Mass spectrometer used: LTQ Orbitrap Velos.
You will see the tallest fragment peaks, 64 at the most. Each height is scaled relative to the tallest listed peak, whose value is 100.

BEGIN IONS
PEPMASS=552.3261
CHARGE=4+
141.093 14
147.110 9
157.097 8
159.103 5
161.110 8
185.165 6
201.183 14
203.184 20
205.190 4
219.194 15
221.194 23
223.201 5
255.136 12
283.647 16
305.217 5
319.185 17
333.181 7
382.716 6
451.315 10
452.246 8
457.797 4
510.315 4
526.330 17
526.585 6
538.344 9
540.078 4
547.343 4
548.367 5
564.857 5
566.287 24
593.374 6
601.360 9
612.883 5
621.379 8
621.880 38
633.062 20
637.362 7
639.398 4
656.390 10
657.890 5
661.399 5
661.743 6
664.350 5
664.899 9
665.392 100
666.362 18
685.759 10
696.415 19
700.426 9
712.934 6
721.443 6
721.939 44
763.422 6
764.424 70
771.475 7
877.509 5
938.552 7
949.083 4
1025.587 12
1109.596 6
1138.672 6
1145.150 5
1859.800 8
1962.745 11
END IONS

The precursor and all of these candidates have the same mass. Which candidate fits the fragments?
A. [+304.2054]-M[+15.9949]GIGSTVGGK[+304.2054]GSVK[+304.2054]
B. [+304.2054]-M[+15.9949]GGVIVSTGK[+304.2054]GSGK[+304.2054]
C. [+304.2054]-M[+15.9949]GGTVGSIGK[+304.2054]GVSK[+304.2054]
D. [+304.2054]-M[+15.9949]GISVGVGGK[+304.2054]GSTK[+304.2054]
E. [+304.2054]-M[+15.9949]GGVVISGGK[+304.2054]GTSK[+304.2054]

Answer: E

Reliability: firm, 99%
What each peak is:
internal GV: 157.097
y1: 451.315
b1: 452.246
y2: 538.344
internal GGK[+304.2054]: 547.343
y5++: 564.857
b3: 566.287
y6++: 593.374
b4-CH4SO: 601.360
y7-H2O++: 612.883
y3-H2O: 621.379
y7++: 621.880
y3: 639.398
y8-H2O++: 656.390
y8++: 665.392
y4: 696.415
b5-CH4SO: 700.426
y9-H2O++: 712.934
y9++: 721.939
b5: 764.424
y10++: 771.475
b6: 877.509